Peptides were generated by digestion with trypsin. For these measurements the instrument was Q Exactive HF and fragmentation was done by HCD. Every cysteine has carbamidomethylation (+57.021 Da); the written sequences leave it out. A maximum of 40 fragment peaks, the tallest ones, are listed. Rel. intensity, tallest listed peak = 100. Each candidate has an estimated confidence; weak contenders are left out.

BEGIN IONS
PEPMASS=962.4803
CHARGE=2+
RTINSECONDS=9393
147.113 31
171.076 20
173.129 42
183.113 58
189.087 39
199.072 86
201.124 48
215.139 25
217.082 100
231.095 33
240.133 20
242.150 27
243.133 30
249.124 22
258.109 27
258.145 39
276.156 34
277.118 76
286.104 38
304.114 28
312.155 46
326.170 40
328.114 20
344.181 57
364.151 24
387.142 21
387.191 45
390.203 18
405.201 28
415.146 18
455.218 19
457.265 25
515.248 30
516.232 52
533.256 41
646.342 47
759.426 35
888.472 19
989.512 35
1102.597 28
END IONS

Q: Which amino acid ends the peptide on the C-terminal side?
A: Residue: lysine (K).

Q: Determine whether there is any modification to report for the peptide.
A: No, none.

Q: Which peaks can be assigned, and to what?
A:
y1 +K 147.113
y2 +E 276.156
y3 +E 405.201
y4 +Q 533.256
y5 +L 646.342
y6 +L 759.426
y7 +E 888.472
y8 +T 989.512
y9 +L 1102.597
b2 +LS 201.124
y2-H2O 258.145
y3-H2O 387.191
y4-H2O 515.248
y4-NH3 516.232
b2-H2O 183.113
b3-H2O 312.155
a2 173.129
internal SE-CO 189.087
internal SE-H2O 199.072
internal LT 215.139
internal SE 217.082
internal LQ 242.150
internal EL 243.133
internal EF-CO 249.124
internal QE 258.109
internal EF 277.118
internal SES-H2O 286.104
internal SES 304.114
internal ELT-H2O 326.170
internal ELT 344.181
internal SEF 364.151
internal FEL 390.203
internal LTEL 457.265

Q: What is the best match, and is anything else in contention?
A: LSESEFELTELLQEEK
Certainty: near certain

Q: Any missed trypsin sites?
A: Missed sites: 0.

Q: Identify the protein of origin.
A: ADP-ribosylation factor-like protein 3 (ARL3, A8ISN6), residues 99 to 114.

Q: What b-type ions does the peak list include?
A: b2.